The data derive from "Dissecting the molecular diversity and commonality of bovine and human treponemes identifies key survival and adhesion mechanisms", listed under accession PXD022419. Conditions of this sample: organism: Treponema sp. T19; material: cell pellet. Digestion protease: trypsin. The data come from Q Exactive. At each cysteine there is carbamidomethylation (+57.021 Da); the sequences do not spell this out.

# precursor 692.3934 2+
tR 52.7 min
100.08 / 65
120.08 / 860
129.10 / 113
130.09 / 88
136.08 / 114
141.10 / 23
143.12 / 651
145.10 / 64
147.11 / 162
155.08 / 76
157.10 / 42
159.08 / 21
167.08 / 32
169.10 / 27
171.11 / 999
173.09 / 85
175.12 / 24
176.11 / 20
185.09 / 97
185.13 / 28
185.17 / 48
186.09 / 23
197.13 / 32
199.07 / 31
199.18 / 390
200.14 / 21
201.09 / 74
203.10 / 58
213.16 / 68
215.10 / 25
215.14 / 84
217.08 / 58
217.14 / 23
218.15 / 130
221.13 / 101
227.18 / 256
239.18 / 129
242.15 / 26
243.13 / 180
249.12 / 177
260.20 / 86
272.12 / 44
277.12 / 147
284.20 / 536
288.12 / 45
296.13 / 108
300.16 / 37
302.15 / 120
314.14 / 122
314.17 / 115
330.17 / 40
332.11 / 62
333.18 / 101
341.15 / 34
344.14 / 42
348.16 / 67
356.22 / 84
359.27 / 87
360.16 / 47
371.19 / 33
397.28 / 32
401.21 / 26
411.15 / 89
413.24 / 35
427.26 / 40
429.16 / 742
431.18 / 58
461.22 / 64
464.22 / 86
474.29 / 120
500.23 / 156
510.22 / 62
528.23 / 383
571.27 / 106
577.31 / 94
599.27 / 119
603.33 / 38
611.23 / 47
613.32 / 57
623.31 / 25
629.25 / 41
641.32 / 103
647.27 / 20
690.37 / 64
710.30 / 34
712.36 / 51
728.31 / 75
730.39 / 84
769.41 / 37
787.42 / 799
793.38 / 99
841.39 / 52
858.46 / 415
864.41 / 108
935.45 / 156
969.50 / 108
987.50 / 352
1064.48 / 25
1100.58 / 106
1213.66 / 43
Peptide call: none found